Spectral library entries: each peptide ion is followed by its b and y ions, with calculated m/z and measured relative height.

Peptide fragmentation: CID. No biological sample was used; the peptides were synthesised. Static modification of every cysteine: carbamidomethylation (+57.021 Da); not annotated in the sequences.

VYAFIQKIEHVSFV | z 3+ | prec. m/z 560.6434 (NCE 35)
263.139 = 134 "b2"
265.155 = 25 "y2"
334.176 = 30 "b3"
352.187 = 11 "y3"
359.182 = 2 "y6^2"
451.255 = 8 "y4"
479.771 = 22 "y8^2"
481.245 = 22 "b4"
482.287 = 20 "b8^2"
543.801 = 42 "y9^2"
588.314 = 20 "y5"
594.329 = 12 "b5"
600.343 = 48 "y10^2"
615.338 = 29 "b10^2"
664.872 = 54 "b11^2"
673.877 = 195 "y11^2"
708.388 = 116 "b12^2"
709.396 = 999 "y12^2"
717.357 = 27 "y6"
722.387 = 14 "b6"
781.922 = 194 "b13^2"
790.927 = 401 "y13^2"
830.441 = 24 "y7"
850.482 = 6 "b7"
958.536 = 5 "y8"
963.566 = 2 "b8"
1086.594 = 4 "y9"
1092.609 = 1 "b9"
1199.678 = 1 "y10"
1229.668 = 3 "b10"
1346.747 = 1 "y11"

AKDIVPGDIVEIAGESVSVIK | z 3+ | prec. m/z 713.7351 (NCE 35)
260.197 = 57 "y2"
273.186 = 1 "y5^2"
315.166 = 4 "b3"
341.200 = 3 "b7^2"
359.265 = 92 "y3"
381.224 = 3 "y7^2"
409.735 = 2 "y8^2"
428.250 = 15 "b4"
445.253 = 14 "y9^2"
446.297 = 276 "y4"
455.256 = 14 "b9^2"
501.795 = 37 "y10^2"
504.790 = 13 "b10^2"
527.319 = 428 "b5"
545.366 = 140 "y5"
566.316 = 27 "y11^2"
569.311 = 62 "b11^2"
615.851 = 12 "y12^2"
624.372 = 9 "b6"
625.853 = 166 "b12^2"
632.398 = 170 "y6"
661.372 = 565 "b13^2"
672.393 = 9 "y13^2"
689.882 = 103 "b14^2"
754.404 = 88 "b15^2"
758.417 = 2 "y15^2"
761.440 = 205 "y7"
796.420 = 60 "b8"
797.920 = 204 "b16^2"
806.943 = 503 "y16^2"
818.462 = 999 "y8"
847.454 = 195 "b17^2"
889.499 = 350 "y9"
890.970 = 223 "b18^2"
909.504 = 29 "b9"
940.504 = 200 "b19^2"
970.533 = 14 "y19^2"
997.046 = 659 "b20^2"
1002.583 = 62 "y10"
1008.572 = 41 "b10"
1131.626 = 44 "y11"
1137.615 = 57 "b11"
1230.694 = 11 "y12"
1250.699 = 14 "b12"
1321.736 = 4 "b13"
1378.758 = 1 "b14"
1507.800 = 1 "b15"
1612.879 = 1 "y16"

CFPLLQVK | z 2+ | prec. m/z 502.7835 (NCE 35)
147.113 = 3 "y1"
244.166 = 1 "y4^2"
246.181 = 10 "y2"
308.106 = 313 "b2"
349.234 = 85 "y6^2"
374.240 = 27 "y3"
405.159 = 11 "b3"
422.768 = 4 "y7^2"
487.324 = 25 "y4"
518.243 = 8 "b4"
600.408 = 14 "y5"
631.327 = 16 "b5"
697.461 = 999 "y6"
759.386 = 9 "b6"
844.529 = 4 "y7"
858.454 = 16 "b7"

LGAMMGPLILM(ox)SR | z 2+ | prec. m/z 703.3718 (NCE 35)
242.150 = 38 "b3"
262.151 = 24 "y2"
373.190 = 74 "b4"
409.186 = 81 "y3"
423.249 = 14 "y7^2"
451.760 = 20 "y8^2"
504.231 = 184 "b5"
517.280 = 41 "y9^2"
522.270 = 339 "y4"
561.252 = 136 "b6"
582.801 = 117 "y10^2"
618.319 = 70 "y11^2"
635.354 = 94 "y5"
646.830 = 22 "y12^2"
658.305 = 15 "b7"
748.439 = 18 "y6"
771.389 = 58 "b8"
845.491 = 553 "y7"
884.473 = 223 "b9"
902.513 = 999 "y8"
997.557 = 68 "b10"
1033.553 = 362 "y9"
1144.593 = 32 "b11"
1164.594 = 32 "y10"
1231.625 = 12 "b12"
1235.631 = 5 "y11"
1292.652 = 4 "y12"

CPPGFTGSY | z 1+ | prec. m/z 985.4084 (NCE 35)
326.135 = 3 "y3"
355.143 = 11 "b3"
412.165 = 29 "b4"
427.182 = 18 "y4"
559.233 = 222 "b5"
574.251 = 26 "y5"
631.272 = 5 "y6"
660.281 = 136 "b6"
717.302 = 113 "b7"
728.325 = 999 "y7"
804.334 = 288 "b8"
825.378 = 160 "y8"

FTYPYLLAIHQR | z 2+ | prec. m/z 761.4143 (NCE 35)
249.123 = 21 "b2"
303.178 = 67 "y2"
369.224 = 4 "y6^2"
412.187 = 16 "b3"
425.767 = 16 "y7^2"
440.236 = 290 "y3"
507.298 = 26 "y8^2"
509.239 = 19 "b4"
553.320 = 222 "y4"
555.825 = 999 "y9^2"
610.329 = 3 "b10^2"
624.358 = 392 "y5"
637.356 = 736 "y10^2"
672.303 = 19 "b5"
674.358 = 12 "b11^2"
687.880 = 77 "y11^2"
737.442 = 358 "y6"
785.387 = 39 "b6"
850.526 = 174 "y7"
898.471 = 48 "b7"
969.508 = 39 "b8"
1013.589 = 101 "y8"
1082.592 = 43 "b9"
1110.642 = 677 "y9"
1219.651 = 102 "b10"
1273.705 = 52 "y10"
1347.710 = 43 "b11"
1374.753 = 2 "y11"

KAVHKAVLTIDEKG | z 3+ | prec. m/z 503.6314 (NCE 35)
167.092 = 1 "y3^2"
200.139 = 21 "b2"
204.134 = 56 "y2"
218.637 = 2 "b4^2"
281.148 = 41 "y5^2"
282.684 = 98 "b5^2"
299.208 = 42 "b3"
318.203 = 66 "b6^2"
331.671 = 29 "y6^2"
333.177 = 480 "y3"
367.737 = 244 "b7^2"
388.213 = 44 "y7^2"
424.279 = 431 "b8^2"
436.267 = 191 "b4"
437.748 = 73 "y8^2"
448.204 = 183 "y4"
473.266 = 63 "y9^2"
474.803 = 317 "b9^2"
531.345 = 180 "b10^2"
537.314 = 87 "y10^2"
561.288 = 220 "y5"
564.362 = 69 "b5"
588.859 = 999 "b11^2"
605.843 = 191 "y11^2"
635.399 = 88 "b6"
653.380 = 521 "b12^2"
655.377 = 161 "y12^2"
662.336 = 482 "y6"
690.896 = 881 "y13^2"
717.427 = 36 "b13^2"
734.467 = 72 "b7"
775.420 = 262 "y7"
847.551 = 36 "b8"
874.488 = 118 "y8"
945.525 = 122 "y9"
948.599 = 8 "b9"
1061.683 = 1 "b10"
1073.620 = 17 "y10"
1176.710 = 1 "b11"
1210.679 = 1 "y11"

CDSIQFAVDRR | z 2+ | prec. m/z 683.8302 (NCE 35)
276.065 = 72 "b2"
308.680 = 15 "y5^2"
331.220 = 249 "y2"
363.097 = 51 "b3"
382.214 = 45 "y6^2"
446.243 = 49 "y7^2"
446.247 = 49 "y3"
476.181 = 60 "b4"
502.785 = 486 "y8^2"
545.315 = 32 "y4"
546.301 = 999 "y9^2"
596.774 = 108 "b10^2"
603.815 = 101 "y10^2"
604.240 = 65 "b5"
616.353 = 75 "y5"
751.308 = 20 "b6"
763.421 = 79 "y6"
822.345 = 73 "b7"
891.480 = 12 "y7"
921.413 = 42 "b8"
1004.564 = 865 "y8"
1036.440 = 79 "b9"
1091.596 = 20 "y9"
1192.542 = 144 "b10"

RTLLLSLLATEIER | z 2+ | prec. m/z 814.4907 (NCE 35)
258.156 = 11 "b2"
304.162 = 30 "y2"
371.240 = 54 "b3"
399.266 = 45 "b7^2"
417.246 = 349 "y3"
484.324 = 88 "b4"
491.326 = 45 "b9^2"
516.290 = 1 "y9^2"
546.288 = 49 "y4"
597.408 = 200 "b5"
629.374 = 34 "y11^2"
647.336 = 113 "y5"
662.914 = 9 "b12^2"
684.440 = 288 "b6"
718.373 = 486 "y6"
727.435 = 46 "b13^2"
736.440 = 45 "y13^2"
797.524 = 762 "b7"
831.457 = 182 "y7"
910.608 = 308 "b8"
944.541 = 150 "y8"
981.646 = 270 "b9"
1031.573 = 363 "y9"
1082.693 = 156 "b10"
1144.657 = 296 "y10"
1211.736 = 911 "b11"
1257.741 = 167 "y11"
1324.820 = 176 "b12"
1370.825 = 231 "y12"
1453.862 = 999 "b13"
1471.873 = 535 "y13"

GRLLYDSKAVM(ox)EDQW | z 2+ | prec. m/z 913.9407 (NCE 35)
327.214 = 11 "b3"
333.156 = 27 "y2"
403.214 = 1 "b7^2"
440.298 = 58 "b4"
448.183 = 15 "y3"
467.261 = 3 "b8^2"
511.734 = 3 "y8^2"
552.314 = 13 "b10^2"
555.250 = 10 "y9^2"
577.225 = 12 "y4"
603.361 = 108 "b5"
612.764 = 3 "y10^2"
625.832 = 11 "b11^2"
690.353 = 84 "b12^2"
694.295 = 5 "y11^2"
718.388 = 999 "b6"
724.261 = 101 "y5"
747.867 = 312 "b13^2"
750.837 = 6 "y12^2"
805.420 = 85 "b7"
807.379 = 7 "y13^2"
811.896 = 311 "b14^2"
823.329 = 62 "y6"
885.430 = 4 "y14^2"
894.366 = 27 "y7"
933.515 = 276 "b8"
1004.552 = 172 "b9"
1022.461 = 34 "y8"
1103.621 = 458 "b10"
1109.493 = 592 "y9"
1224.520 = 41 "y10"
1250.656 = 82 "b11"
1379.699 = 43 "b12"
1387.583 = 28 "y11"
1494.726 = 205 "b13"
1500.667 = 9 "y12"
1613.752 = 14 "y13"
1622.784 = 3 "b14"